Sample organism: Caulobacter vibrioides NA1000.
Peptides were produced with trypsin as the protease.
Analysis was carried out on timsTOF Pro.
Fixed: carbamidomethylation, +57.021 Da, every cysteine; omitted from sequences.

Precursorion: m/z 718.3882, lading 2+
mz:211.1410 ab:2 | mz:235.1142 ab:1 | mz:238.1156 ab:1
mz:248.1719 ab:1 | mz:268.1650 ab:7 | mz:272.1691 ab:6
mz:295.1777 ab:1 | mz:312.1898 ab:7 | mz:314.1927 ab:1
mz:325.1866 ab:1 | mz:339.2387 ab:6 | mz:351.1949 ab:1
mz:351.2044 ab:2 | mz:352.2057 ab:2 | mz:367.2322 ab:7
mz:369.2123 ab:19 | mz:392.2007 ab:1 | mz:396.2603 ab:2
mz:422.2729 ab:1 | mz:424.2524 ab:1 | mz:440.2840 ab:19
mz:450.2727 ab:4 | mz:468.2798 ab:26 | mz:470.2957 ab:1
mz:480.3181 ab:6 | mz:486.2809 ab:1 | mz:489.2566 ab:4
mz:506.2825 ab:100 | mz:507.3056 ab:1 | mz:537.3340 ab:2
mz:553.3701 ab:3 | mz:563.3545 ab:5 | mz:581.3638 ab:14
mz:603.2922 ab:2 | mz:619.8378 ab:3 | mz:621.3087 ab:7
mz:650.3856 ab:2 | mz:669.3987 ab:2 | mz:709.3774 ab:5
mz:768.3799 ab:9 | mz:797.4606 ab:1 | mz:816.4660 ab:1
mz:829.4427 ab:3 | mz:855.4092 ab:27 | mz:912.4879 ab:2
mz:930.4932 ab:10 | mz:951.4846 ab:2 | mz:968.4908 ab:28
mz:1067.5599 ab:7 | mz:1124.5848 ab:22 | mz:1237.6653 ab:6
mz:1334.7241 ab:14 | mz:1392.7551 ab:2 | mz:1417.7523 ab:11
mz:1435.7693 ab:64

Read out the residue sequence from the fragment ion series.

The precursor's neutral mass is 1434.762 Da, given m/z 718.3882 and charge 2+.

The y series goes from the C-terminus, and its starting value is water plus a proton (19.018):
y2 272.1691: +253.1513 = a gap that may be P + R (this step gives no order)
y4 506.2825: +234.1134 = a gap that may be A + Y, or F + S, or H + P (this step gives no order)
y5 621.3087: +115.0262 = D
y6 768.3799: +147.0712 = F
y7 855.4092: +87.0293 = S
y8 968.4908: +113.0816 = L/I
y9 1067.5599: +99.0691 = V
y10 1124.5848: +57.0249 = G
y11 1237.6653: +113.0805 = L/I
y12 1334.7241: +97.0588 = P
The whole peptide (MH+) lies 101.05 above the last y ion, matching T

We read the b series from the N-terminus, starting from a proton (1.007):
b? 312.1898: +311.1825 = a stretch of undetermined residues
b? 369.2123: +57.0225 = G
b? 468.2798: +99.0675 = V
b? 581.3638: +113.0840 = L/I
b? 930.4932: +349.1294 = a gap that may be W + Y (this step gives no order)

What the steps support is TPLGVLSFD[234.1134 Da][253.1513 Da]; they leave the rest open. I and L are not distinguished.

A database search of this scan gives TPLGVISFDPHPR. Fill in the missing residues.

234.1134: PH, 234.112 by calculation
253.1513: PR, 253.154 by calculation
The whole peptide comes to 1434.762 Da, against 1434.762 measured.

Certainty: 0.99
Ion assignments:
- internal PLG, 268.1650
- y(2), 272.1691
- b(3), 312.1898
- b(4)-H2O, 351.2044
- internal PLGV, 367.2322
- b(4), 369.2123
- y(3)-NH3, 392.2007
- a(5), 440.2840
- b(5)-H2O, 450.2727
- b(5), 468.2798
- internal PLGVI, 480.3181
- y(4)-NH3, 489.2566
- y(4), 506.2825
- a(6), 553.3701
- b(6)-H2O, 563.3545
- b(6), 581.3638
- y(5)-H2O, 603.2922
- y(5), 621.3087
- b(7)-H2O, 650.3856
- p-H2O(2+), 709.3774
- y(6), 768.3799
- b(8)-H2O, 797.4606
- y(7), 855.4092
- b(9)-H2O, 912.4879
- b(9), 930.4932
- y(8), 968.4908
- y(9), 1067.5599
- y(10), 1124.5848
- y(11), 1237.6653
- y(12), 1334.7241
- p, 1435.7693